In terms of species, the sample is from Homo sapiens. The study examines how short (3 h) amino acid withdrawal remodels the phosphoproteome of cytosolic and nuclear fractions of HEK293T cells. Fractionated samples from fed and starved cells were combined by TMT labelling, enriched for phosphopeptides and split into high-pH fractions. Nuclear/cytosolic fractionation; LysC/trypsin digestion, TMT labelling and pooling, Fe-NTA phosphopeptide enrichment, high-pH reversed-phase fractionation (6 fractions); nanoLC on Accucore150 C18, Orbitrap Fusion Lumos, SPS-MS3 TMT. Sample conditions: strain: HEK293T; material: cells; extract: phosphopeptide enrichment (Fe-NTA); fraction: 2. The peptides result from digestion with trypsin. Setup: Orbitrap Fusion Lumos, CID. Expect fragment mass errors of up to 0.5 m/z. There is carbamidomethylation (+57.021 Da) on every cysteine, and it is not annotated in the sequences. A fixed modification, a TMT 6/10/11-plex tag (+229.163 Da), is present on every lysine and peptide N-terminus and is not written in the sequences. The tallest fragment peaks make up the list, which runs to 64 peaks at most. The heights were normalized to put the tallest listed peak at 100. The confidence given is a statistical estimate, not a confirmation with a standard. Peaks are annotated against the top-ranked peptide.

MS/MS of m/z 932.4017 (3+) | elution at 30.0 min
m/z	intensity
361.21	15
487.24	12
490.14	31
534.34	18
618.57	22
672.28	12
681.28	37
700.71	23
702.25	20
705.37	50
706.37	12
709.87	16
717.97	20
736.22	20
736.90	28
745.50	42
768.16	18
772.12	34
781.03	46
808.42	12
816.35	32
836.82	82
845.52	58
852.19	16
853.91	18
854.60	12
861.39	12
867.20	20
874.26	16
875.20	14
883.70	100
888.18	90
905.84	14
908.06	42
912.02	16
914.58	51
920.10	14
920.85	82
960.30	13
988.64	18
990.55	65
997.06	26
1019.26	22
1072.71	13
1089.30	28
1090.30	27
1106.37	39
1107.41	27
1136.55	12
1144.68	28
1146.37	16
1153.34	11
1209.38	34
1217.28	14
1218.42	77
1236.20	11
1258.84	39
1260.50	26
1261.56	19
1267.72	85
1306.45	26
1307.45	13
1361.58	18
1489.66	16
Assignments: 361.21 [y(3)], 487.24 [b(3)], 490.14 [y(4)], 672.28 [b(12)-H2O++], 681.28 [b(12)++], 700.71 [b(13)-H2O++], 702.25 [b(5)], 705.37 [y(6)], 706.37 [y(6) iso1], 709.87 [b(13)++], 717.97 [y(13)++], 736.22 [b(14)-H2O++], 745.50 [b(14)++], 768.16 [y(14)++], 772.12 [b(15)-H2O++], 781.03 [b(15)++], 816.35 [b(6)], 845.52 [b(16)++], 852.19 [y(7)], 853.91 [y(16)++], 960.30 [b(8)], 990.55 [y(19)++], 997.06 [b(19)-H3PO4++], 1019.26 [y(8)], 1106.37 [y(9)], 1107.41 [y(9) iso1], 1144.68 [b(21)-H2O++], 1146.37 [b(10)], 1153.34 [b(21)++], 1260.50 [b(11)], 1261.56 [b(11) iso1], 1267.72 [b(23)++], 1306.45 [y(11)], 1307.45 [y(11) iso1], 1361.58 [b(12)], 1489.66 [b(14)]
Top hit: AADSQNSGEGNTGAAESS[Phospho]FSQEVSR
Posterior probability: 0.75
Other contenders: AADSQNSGEGNTGAAES[Phospho]SFSQEVSR (confidence 0.20)
Protein match: Nucleoprotein TPR (TPR, P12270); Position in protein: 2031-2055; Neutral mass: 2794.183 Da